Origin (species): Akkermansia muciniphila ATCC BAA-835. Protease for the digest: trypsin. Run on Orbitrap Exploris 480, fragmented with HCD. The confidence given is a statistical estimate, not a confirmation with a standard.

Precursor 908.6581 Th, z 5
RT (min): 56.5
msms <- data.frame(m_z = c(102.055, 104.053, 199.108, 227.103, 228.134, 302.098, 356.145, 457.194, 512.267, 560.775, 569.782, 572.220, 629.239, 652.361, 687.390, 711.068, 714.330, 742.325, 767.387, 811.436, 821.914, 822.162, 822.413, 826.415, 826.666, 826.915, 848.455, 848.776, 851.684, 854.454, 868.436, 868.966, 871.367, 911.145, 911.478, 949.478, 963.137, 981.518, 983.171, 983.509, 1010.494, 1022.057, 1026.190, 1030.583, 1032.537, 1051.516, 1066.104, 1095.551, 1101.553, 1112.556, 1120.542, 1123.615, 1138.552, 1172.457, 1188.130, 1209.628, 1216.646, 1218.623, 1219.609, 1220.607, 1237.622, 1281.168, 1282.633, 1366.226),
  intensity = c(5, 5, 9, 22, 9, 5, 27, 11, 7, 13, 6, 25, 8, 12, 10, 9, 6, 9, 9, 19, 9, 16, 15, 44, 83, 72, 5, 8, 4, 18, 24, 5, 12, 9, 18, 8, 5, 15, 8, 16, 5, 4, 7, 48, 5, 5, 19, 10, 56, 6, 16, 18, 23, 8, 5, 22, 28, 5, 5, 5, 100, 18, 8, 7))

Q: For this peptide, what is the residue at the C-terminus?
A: Arginine, i.e. R.

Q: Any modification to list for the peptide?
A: No, there is none to report.

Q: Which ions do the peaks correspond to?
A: y(5) 652.361 | y(6) +D 767.387 | y(7) +T 868.436 | y(8) +L 981.518 | y(9) +M 1112.556 | y(14)^2+ 868.966 | y(17)^2+ +PII 1030.583 | y(17)^3+ 687.390 | y(18)^2+ +A 1066.104 | y(18)^3+ 711.068 | y(19)^2+ +D 1123.615 | y(20)^2+ +E 1188.130 | y(21)^2+ +G 1216.646 | y(21)^3+ 811.436 | y(22)^2+ +E 1281.168 | y(22)^3+ 854.454 | y(24)^2+ +GL 1366.226 | y(24)^3+ 911.145 | y(25)^3+ +D 949.478 | y(26)^3+ +T 983.171 | y(27)^3+ +E 1026.190 | y(29)^3+ +PE 1101.553 | b(2) +LN 228.134 | b(8) 1051.516 | b(9) +S 1138.552 | b(9)^2+ 569.782 | b(10) +V 1237.622 | y(17)-NH3^2+ 1022.057 | b(9)-H2O 1120.542 | b(9)-H2O^2+ 560.775 | b(10)-H2O 1219.609 | b(10)-NH3 1220.607 | a(10) 1209.628 | internal PE-CO 199.108 | internal PE 227.103 | internal GED 302.098 | internal PEE 356.145 | internal PEET 457.194 | internal PEETD 572.220 | internal PEETDG 629.239 | Imm-E 102.055 | Imm-M 104.053 | y(24)^3+ isotope 911.478 | y(26)^3+ isotope 983.509

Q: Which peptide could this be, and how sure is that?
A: LNEFYRDLSVPEETDGLEGEDAPIIRLVQQMLTDAFKMR (0.99)